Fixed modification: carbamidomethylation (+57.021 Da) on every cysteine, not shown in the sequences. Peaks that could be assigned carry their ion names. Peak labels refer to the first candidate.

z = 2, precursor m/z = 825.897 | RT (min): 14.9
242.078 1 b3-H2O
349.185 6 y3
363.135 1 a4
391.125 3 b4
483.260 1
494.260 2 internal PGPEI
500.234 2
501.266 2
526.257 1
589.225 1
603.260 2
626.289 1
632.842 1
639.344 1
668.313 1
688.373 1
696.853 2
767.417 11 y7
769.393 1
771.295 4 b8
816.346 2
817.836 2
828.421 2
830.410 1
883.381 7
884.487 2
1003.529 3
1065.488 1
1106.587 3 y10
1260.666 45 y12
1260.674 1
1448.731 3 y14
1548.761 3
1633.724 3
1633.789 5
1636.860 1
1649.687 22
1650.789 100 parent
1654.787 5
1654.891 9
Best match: DSGMPGPEIPHAISSR (90%)
Mods: none
Elemental formula: C69H111N21O24S
Share of listed intensity explained: 67%
Cleavages seen: 6 of 15
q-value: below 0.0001
Protein: Glutamine amidotransferase class-II (Amuc_0458, B2UNI4)
Measured neutral mass: 1649.779 Da
Order not fixed by the main ion series: D1-S2, G3-M4, P5-G6, P7-E8, P10-I13, S14-R16

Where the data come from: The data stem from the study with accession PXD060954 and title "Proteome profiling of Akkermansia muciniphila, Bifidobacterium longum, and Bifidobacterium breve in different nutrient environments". Species: Akkermansia muciniphila ATCC BAA-835. The sample: strain: ATCC BAA-835; treatment: monoculture; medium: BHI base medium; material: cell pellet; time: 24 h. Enzyme used for proteolysis: trypsin. Instrument used: timsTOF Pro.